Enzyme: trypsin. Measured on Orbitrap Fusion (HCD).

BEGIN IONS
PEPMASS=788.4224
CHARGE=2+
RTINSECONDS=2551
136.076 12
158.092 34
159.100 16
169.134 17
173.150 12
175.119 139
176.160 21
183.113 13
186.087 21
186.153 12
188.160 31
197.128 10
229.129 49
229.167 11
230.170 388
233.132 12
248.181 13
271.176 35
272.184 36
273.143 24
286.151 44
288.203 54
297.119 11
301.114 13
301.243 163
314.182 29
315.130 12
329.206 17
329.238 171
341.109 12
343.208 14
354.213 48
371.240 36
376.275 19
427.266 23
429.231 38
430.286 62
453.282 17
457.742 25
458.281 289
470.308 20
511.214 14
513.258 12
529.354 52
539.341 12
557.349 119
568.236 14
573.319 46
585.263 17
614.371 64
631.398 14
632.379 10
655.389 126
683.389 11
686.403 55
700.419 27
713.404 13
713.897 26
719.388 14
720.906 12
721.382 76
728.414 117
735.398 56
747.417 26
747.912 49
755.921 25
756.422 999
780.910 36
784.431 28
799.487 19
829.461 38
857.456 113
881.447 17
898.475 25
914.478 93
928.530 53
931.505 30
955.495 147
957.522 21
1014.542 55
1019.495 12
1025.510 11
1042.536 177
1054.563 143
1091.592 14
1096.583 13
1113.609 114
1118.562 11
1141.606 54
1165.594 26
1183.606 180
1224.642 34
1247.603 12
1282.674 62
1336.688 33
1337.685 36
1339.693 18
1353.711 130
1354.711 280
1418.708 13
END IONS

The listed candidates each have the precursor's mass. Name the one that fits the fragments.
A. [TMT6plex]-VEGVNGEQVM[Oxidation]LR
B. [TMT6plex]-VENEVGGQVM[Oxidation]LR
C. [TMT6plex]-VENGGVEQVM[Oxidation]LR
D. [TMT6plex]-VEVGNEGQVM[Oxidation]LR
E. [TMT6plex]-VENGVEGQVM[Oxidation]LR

It is D, [TMT6plex]-VEVGNEGQVM[Oxidation]LR. Totals of matched b and y ions: 11 for A, 11 for B, 9 for C, 15 for D and 12 for E.

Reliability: very high
Fragment ions: 175.119 (y1); 288.203 (y2); 719.388 (y6); 1019.495 (y9); 1118.562 (y10); 1247.603 (y11); 329.238 (b1); 458.281 (b2); 557.349 (b3); 614.371 (b4); 728.414 (b5); 857.456 (b6); 914.478 (b7); 1042.536 (b8); 1141.606 (b9); 158.092 (y1-NH3); 271.176 (y2-NH3); 371.240 (y3-CH4SO); 470.308 (y4-CH4SO); 655.389 (y6-CH4SO); 784.431 (y7-CH4SO); 898.475 (y8-CH4SO); 955.495 (y9-CH4SO); 1054.563 (y10-CH4SO); 1183.606 (y11-CH4SO); 539.341 (b3-H2O); 1025.510 (b8-NH3); 1224.642 (b10-CH4SO); 301.243 (a1); 430.286 (a2); 529.354 (a3); 700.419 (a5); 829.461 (a6); 1014.542 (a8); 1113.609 (a9); 756.422 (precursor-CH4SO++); 297.119 (int EGQ-H2O); 301.114 (int GNE); 315.130 (int EGQ); 230.170 (cleaved tag)